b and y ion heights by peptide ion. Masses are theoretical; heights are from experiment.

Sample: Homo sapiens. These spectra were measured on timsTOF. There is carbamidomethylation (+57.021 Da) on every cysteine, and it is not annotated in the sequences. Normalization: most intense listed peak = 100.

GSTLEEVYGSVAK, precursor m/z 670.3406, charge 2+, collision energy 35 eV
BEGIN PEAKS
m=852.446;h=100 "y8"
m=624.335;h=89 "y6"
m=981.489;h=78 "y9"
m=461.272;h=72 "y5"
m=617.278;h=67 "b6"
m=1195.620;h=53 "y11"
m=1094.573;h=40 "y10"
m=723.404;h=33 "y7"
m=1023.463;h=29 "b10"
m=879.409;h=12 "b8"
m=317.218;h=8 "y3"
END PEAKS

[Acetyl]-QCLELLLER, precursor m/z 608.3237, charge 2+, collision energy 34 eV
BEGIN PEAKS
m=417.246;h=100 "y3"
m=444.191;h=66 "b3"
m=530.330;h=42 "y4"
m=304.162;h=34 "y2"
m=331.107;h=32 "b2"
m=686.318;h=31 "b5"
END PEAKS

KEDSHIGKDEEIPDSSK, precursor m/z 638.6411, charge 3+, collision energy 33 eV
BEGIN PEAKS
m=597.263;h=100 "b5"
m=505.749;h=69 "b9²⁺"
m=602.788;h=64 "y11²⁺"
m=321.177;h=53 "y3"
m=570.270;h=51 "b10²⁺"
m=659.330;h=50 "y12²⁺"
m=634.791;h=46 "b11²⁺"
m=739.860;h=41 "b13²⁺"
m=691.333;h=39 "b12²⁺"
m=840.889;h=39 "b15²⁺"
m=893.411;h=31 "y16²⁺"
m=646.341;h=27 "y6"
m=436.204;h=26 "y4"
m=533.257;h=26 "y5"
m=1019.453;h=26 "y9"
m=1204.569;h=22 "y11"
m=775.383;h=19 "y7"
m=710.347;h=17 "b6"
m=895.463;h=14 "b8"
END PEAKS

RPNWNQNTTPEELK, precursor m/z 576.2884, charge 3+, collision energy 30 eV
BEGIN PEAKS
m=796.385;h=100 "b6"
m=668.326;h=79 "b5"
m=409.219;h=78 "y7²⁺"
m=615.335;h=68 "y5"
m=368.204;h=67 "b3"
m=554.283;h=62 "b4"
m=910.428;h=61 "b7"
m=931.473;h=29 "y8"
m=716.383;h=18 "y6"
END PEAKS

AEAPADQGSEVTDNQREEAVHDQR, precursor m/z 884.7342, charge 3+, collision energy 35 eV
BEGIN PEAKS
m=555.241;h=100 "b6"
m=272.124;h=68 "b3"
m=985.452;h=66 "y17²⁺"
m=1191.039;h=60 "y21²⁺"
m=956.941;h=57 "y16²⁺"
m=740.321;h=51 "b8"
m=691.332;h=50 "y11²⁺"
m=683.299;h=43 "b7"
m=1049.481;h=39 "y18²⁺"
m=440.214;h=37 "b5"
END PEAKS